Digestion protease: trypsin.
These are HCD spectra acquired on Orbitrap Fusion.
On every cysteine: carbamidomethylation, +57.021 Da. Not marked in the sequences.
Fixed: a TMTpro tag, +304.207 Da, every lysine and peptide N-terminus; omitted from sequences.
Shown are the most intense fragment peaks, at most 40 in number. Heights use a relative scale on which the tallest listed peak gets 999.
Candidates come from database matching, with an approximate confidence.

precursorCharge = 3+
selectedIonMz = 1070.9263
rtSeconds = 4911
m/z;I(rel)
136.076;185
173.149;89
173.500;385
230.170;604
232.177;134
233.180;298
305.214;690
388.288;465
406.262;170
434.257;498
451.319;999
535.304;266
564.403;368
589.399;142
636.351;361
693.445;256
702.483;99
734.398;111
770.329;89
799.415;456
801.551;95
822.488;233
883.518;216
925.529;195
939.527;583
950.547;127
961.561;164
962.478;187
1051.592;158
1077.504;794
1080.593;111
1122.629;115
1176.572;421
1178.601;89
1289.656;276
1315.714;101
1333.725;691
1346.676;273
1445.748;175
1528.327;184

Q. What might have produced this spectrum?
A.
1. ETTYYDVLGVKPNATQEELK | 99%

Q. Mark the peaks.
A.
ion	m/z
immonium Y	136.08
intact tag	305.21
a1	406.26
b1	434.26
y1	451.32
b2	535.30
y2	564.40
internal GVK	589.40
b3	636.35
y3	693.45
internal LGVK	702.48
b4	799.42
y4	822.49
y10 2+	883.52
b11 2+	939.53
y5	950.55
y12 2+	961.56
b5	962.48
y6	1051.59
b6	1077.50
b14 2+	1080.59
y7	1122.63
b7	1176.57
b8	1289.66
y9-H2O	1315.71
y9	1333.73
b9	1346.68
b10	1445.75

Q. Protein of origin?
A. DnaJ homolog subfamily A member 1 (Dnaja1, P63036), residues 4 to 23.

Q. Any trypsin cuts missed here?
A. No.

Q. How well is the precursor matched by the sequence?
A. Calculated m/z 1070.9287 implies an error of -2.2 ppm.

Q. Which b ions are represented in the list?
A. b1, b2, b3, b4, b5, b6, b7, b8, b9, b10, b11 and b14.